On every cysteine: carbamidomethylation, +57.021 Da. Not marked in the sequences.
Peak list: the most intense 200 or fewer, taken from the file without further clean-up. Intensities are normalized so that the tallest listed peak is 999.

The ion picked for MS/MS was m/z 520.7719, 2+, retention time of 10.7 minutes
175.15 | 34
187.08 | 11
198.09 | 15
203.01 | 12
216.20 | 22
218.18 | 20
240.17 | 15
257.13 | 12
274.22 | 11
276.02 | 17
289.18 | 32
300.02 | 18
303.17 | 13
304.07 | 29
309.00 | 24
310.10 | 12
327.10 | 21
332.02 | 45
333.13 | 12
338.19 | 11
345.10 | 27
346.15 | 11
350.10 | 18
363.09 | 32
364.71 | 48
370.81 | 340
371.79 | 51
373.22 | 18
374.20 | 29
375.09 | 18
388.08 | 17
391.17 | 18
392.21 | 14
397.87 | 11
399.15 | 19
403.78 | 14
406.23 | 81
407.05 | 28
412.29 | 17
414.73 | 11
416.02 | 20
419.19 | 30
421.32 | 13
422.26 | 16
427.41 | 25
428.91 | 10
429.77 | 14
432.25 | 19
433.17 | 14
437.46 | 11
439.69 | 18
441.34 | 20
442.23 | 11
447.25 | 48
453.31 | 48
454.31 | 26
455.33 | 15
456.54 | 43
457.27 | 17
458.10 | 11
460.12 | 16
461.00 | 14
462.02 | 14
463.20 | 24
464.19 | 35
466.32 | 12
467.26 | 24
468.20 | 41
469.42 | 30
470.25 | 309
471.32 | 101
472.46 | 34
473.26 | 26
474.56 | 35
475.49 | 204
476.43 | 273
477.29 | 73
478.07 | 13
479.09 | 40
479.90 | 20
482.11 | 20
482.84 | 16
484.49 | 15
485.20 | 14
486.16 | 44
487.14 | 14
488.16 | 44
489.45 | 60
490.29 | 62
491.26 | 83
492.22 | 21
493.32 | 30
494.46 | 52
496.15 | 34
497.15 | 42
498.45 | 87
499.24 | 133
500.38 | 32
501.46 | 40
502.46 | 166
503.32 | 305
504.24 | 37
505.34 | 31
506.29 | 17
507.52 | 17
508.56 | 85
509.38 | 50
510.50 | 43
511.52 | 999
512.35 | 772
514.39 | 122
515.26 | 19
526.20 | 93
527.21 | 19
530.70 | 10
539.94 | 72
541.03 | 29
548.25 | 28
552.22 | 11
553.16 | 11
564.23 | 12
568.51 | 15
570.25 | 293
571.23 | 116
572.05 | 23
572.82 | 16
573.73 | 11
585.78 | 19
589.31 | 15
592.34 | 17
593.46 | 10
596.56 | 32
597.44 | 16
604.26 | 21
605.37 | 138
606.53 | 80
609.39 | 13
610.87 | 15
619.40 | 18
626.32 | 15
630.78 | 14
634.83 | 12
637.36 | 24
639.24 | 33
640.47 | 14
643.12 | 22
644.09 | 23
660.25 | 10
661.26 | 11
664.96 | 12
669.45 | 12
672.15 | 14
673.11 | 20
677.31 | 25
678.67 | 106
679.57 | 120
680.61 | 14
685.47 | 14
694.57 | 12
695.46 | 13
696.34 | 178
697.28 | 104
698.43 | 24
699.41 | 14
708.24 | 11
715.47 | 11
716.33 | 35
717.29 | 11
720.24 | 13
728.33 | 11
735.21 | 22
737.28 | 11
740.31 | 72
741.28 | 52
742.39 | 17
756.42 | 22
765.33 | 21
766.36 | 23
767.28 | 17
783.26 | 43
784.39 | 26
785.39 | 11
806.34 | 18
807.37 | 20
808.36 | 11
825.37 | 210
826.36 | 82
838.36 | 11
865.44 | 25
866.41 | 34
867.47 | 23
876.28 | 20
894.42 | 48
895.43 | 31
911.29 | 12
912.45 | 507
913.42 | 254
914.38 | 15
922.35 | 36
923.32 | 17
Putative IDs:
  KSEGLYSTR 0.99
Monoisotopic mass: 1039.5298 Da
Precursor mass error: -0.6 ppm
From protein: Cytosolic phospholipase A2 (Pla2g4a, P47713)
Location: 177-185
Species: Mus musculus
Stretches of unproven order: none
Peak annotations:
y(1) 175.15
y(3) 363.09
y(4) 526.20
y(5) 639.24
y(6) 696.34
y(7) 825.37
y(8) 912.45
b(2) 216.20
b(7) 765.33
b(8) 866.41
y(8)-H2O 894.42
b(3)-H2O 327.10
precursor-H2O++ 511.52
y(4) iso1 527.21
y(6) iso1 697.28
y(7) iso1 826.36
b(8) iso1 867.47
y(8) iso1 913.42

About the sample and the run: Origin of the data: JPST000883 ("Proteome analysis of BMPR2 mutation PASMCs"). Source organism: Mus musculus. Conditions of this sample: material: pulmonary artery smooth muscle cells; treatment: hypoxia. Peptides were produced with trypsin as the protease. Instrument of acquisition: Orbitrap Fusion ETD. Fragments were measured at unit resolution, so match them within 0.5 m/z.